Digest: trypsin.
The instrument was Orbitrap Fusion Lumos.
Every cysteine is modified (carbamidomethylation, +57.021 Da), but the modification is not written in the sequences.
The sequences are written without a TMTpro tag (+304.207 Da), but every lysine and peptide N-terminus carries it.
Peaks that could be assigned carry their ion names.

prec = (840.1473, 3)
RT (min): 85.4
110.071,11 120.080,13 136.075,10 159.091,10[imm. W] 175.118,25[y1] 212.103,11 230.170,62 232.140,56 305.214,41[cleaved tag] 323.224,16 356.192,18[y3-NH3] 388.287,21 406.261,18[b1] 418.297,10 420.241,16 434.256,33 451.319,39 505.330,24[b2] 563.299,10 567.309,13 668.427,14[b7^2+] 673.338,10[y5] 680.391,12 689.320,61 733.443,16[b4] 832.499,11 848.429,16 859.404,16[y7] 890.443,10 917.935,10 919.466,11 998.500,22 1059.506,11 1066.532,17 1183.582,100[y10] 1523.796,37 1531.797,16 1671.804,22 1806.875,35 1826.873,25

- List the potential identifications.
  TVVEVAKPNIGENWPTR (firm)